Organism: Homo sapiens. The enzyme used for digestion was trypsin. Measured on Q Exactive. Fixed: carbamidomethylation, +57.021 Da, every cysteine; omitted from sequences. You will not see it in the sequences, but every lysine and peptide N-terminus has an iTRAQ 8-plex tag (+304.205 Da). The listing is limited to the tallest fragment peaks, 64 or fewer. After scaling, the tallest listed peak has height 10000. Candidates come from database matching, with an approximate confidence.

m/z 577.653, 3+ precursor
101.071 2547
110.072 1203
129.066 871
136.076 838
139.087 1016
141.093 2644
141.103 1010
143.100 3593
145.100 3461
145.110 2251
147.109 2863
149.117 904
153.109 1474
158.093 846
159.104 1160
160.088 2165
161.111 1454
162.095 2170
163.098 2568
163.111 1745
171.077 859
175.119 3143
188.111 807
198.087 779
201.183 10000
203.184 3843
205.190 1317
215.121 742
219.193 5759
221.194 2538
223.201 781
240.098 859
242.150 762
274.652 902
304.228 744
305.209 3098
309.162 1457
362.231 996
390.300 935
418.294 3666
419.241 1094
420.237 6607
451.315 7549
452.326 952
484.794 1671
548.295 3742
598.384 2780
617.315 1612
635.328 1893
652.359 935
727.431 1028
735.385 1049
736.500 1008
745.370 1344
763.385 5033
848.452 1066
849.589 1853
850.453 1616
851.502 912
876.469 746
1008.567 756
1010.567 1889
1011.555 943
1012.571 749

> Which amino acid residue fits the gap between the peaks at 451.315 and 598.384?
The residue matching the gap of 147.069 is phenylalanine (F), residue mass 147.068.

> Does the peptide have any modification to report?
No, nothing to report.

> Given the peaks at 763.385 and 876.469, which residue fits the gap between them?
The distance between the peaks is 113.084, which fits the residue mass of leucine or isoleucine (L/I), 113.084.

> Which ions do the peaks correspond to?
Imm-Q 101.071, cleaved tag 305.209, y4-H2O++ 419.241, b1 420.237, y1 451.315, b2 548.295, y2 598.384, b3-H2O 617.315, b3 635.328, y3 727.431, a4 735.385, b4-H2O 745.370, b4 763.385, b5 876.469

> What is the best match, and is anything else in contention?
DQSQIQEFK
Probability: 99%

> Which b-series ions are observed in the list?
b1, b2, b3, b4 and b5.

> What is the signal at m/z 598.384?
That peak, m/z 598.384, is y2: the last 2 residues (FK), charge 1+.